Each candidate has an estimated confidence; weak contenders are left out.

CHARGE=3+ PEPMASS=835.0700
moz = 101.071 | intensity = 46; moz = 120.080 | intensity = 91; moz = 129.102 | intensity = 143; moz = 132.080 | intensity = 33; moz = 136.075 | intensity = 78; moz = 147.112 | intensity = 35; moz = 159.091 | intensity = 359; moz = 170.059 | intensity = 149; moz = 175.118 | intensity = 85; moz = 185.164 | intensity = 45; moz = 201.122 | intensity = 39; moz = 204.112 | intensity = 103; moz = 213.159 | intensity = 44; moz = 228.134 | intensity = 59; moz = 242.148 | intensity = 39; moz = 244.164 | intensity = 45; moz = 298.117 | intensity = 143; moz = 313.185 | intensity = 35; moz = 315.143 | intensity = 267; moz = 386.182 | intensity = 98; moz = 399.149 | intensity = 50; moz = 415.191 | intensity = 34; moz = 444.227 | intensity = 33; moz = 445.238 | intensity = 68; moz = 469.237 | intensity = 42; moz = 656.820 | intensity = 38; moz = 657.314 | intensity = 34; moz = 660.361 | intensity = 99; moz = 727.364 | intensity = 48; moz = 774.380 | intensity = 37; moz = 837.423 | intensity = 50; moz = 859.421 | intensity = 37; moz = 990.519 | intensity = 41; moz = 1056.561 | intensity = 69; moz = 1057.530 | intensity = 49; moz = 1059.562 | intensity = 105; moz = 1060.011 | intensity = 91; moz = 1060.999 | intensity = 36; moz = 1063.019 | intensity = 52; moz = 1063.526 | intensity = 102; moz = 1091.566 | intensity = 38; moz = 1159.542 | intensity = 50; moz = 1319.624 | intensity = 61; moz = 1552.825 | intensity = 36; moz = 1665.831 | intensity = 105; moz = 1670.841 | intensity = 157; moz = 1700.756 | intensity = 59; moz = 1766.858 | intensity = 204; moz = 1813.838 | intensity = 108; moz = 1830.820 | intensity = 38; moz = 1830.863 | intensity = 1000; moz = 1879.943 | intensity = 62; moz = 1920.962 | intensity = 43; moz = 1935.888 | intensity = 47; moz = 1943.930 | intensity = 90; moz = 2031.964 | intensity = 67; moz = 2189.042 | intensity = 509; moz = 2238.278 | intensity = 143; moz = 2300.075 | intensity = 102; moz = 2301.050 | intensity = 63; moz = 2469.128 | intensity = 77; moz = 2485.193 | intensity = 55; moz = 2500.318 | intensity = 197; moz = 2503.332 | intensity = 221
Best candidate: none found

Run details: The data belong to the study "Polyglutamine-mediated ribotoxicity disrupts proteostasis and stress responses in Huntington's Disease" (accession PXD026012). Organisms in this study: Homo sapiens and Mus musculus. Sample details: method: HCD, Orbitrap MS/MS peak list (MaxQuant). The digestion used trypsin. The peak lists were processed by MaxQuant, which moves fragments of known charge to their 1+ m/z.